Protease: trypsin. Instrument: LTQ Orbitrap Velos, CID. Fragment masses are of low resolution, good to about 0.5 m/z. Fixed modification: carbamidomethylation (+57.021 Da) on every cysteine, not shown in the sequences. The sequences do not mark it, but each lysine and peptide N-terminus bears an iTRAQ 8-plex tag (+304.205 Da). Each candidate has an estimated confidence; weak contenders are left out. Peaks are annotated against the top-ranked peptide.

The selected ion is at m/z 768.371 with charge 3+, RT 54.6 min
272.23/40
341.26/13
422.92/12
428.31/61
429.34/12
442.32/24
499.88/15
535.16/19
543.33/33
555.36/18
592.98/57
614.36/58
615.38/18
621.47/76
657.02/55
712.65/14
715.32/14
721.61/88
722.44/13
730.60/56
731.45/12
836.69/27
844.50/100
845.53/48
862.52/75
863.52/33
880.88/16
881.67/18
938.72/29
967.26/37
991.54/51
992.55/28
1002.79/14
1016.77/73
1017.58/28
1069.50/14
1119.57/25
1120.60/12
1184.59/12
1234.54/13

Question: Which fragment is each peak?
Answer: 272.23 y2, 422.92 b4++, 428.31 y4, 429.34 y4 13C, 442.32 b1, 499.88 b6++, 543.33 y5, 555.36 b2, 592.98 b8++, 614.36 y6, 615.38 y6 13C, 621.47 b9++, 657.02 b10++, 712.65 b11-H2O++, 715.32 b3, 721.61 b11++, 730.60 y15++, 836.69 b13-H2O++, 844.50 b4, 862.52 y8, 863.52 y8 13C, 880.88 b14++, 938.72 b15++, 967.26 b16++, 991.54 y9, 992.55 y9 13C, 1016.77 b17++, 1069.50 b7, 1119.57 y11, 1120.60 y11 13C, 1184.59 b8, 1234.54 y12

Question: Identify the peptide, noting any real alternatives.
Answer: HLCEPGADGAETFADGVPR (prob. 99%)

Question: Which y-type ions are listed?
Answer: y2, y4, y5, y6, y8, y9, y11, y12 and y15.

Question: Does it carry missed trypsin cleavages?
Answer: The peptide contains none.

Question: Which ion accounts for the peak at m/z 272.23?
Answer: Peak at m/z 272.23, assigned y2: the last 2 residues (PR), charge 1+.